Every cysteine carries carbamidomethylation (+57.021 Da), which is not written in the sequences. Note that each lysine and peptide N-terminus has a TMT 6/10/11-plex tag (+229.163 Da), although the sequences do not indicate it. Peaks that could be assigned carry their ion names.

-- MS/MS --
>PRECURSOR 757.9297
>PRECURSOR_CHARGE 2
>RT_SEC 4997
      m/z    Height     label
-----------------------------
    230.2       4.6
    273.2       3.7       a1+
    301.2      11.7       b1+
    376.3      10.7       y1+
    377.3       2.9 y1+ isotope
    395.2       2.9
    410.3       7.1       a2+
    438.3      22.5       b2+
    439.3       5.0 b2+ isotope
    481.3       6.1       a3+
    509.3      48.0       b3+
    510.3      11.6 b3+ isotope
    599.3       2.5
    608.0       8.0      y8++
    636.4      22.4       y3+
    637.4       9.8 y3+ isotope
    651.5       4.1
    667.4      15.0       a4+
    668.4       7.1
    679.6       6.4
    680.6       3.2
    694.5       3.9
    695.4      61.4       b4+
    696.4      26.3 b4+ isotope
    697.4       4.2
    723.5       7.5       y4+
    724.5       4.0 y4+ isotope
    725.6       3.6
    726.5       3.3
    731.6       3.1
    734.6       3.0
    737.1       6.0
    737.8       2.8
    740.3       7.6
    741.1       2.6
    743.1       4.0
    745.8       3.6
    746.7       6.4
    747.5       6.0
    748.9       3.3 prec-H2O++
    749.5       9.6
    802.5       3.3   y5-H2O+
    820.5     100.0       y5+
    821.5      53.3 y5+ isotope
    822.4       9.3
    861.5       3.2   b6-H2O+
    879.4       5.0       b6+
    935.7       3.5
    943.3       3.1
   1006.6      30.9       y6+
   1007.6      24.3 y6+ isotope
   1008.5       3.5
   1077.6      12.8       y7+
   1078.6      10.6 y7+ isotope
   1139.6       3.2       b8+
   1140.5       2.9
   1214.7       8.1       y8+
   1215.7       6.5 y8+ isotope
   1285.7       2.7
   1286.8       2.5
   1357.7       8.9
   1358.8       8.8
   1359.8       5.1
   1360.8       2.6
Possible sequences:
- AHAWPSPYK (high, 99%)
Molecular formula: C67[13C]8H109N15[15N]2O16
Mass error: +0.1 ppm
Intensity explained: 78%
Bonds covered: 7 of 8
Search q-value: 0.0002
Protein's organism: Homo sapiens
Residues the ladder does not order: P7-Y8

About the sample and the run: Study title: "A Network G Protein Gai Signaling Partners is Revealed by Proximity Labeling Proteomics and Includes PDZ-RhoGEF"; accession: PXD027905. The analysed material came from Homo sapiens. The sample was digested using trypsin. Mass spectrometer Orbitrap Fusion, fragmentation CID. MS2 resolution: low (0.5 m/z tolerance).